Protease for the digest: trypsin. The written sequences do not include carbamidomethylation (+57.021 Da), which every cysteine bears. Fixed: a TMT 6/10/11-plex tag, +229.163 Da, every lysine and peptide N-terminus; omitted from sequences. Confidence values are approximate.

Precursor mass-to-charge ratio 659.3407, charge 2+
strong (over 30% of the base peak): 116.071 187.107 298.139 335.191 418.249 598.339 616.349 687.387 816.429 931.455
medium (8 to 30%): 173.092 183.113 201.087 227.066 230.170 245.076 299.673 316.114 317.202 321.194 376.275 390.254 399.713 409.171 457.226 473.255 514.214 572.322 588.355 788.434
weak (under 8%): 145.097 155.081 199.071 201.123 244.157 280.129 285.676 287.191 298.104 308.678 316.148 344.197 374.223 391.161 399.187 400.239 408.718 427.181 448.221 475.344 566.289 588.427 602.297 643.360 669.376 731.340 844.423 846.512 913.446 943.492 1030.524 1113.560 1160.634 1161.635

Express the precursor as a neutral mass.
1316.667 Da; that is (m/z − 1.00728) times 2.

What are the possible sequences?
  STPTAEDVTAP | 0.99

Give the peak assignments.
116.071 = y1, 187.107 = y2, 317.202 = b1, 418.249 = b2, 616.349 = b4, 687.387 = b5, 816.429 = b6, 931.455 = b7, 1030.524 = b8, 400.239 = b2-H2O, 598.339 = b4-H2O, 669.376 = b5-H2O, 913.446 = b7-H2O, 1113.560 = b9-H2O, 390.254 = a2, 588.355 = a4, 788.434 = a6, 145.097 = int TA-CO, 155.081 = int TA-H2O, 173.092 = int TA, 183.113 = int VT-H2O, 201.087 = int AE, 201.123 = int VT, 227.066 = int ED-H2O, 245.076 = int ED, 298.104 = int AED-H2O, 298.139 = int DVT-H2O, 316.114 = int AED, 316.148 = int DVT, 399.187 = int PTAE, 514.214 = int PTAED, 230.170 = whole tag

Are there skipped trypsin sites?
The peptide contains none.

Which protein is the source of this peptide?
Microtubule-associated protein tau (MAPT, P10636), residues 68 to 78.

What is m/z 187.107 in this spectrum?
The ion observed at m/z 187.107 is y2. It represents the last 2 residues (AP), charge 1+.

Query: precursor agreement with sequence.
Calculation gives m/z 659.3404, hence an error of +0.4 ppm.